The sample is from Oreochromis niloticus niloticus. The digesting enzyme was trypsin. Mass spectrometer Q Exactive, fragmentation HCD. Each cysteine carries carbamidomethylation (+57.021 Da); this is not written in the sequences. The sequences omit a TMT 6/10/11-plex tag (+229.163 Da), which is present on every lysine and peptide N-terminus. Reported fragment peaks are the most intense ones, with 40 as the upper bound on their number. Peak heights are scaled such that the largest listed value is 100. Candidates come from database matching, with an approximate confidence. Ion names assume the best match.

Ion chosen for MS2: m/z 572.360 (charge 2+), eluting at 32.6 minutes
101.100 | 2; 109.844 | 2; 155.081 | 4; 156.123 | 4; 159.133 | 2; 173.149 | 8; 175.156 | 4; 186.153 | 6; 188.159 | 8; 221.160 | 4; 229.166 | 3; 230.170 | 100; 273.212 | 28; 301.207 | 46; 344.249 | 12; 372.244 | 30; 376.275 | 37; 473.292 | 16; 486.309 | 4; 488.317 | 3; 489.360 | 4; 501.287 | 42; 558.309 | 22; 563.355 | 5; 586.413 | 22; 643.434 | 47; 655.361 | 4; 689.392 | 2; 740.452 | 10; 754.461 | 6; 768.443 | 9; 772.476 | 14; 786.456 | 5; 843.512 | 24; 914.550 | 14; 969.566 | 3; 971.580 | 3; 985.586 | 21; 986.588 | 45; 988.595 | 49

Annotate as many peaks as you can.
- y1, 376.275
- y2, 489.360
- y3, 586.413
- y4, 643.434
- y5, 772.476
- y6, 843.512
- b1, 301.207
- b2, 372.244
- b3, 501.287
- b4, 558.309
- b5, 655.361
- b6, 768.443
- y5-H2O, 754.461
- a1, 273.212
- a2, 344.249
- a3, 473.292
- a6, 740.452
- p-H2O++, 563.355
- internal-GP, 155.081
- whole tag, 230.170

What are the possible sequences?
AAEGPLK
ID confidence: 99%

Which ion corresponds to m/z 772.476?
m/z 772.476, ion y5, the last 5 residues (EGPLK), charge 1+.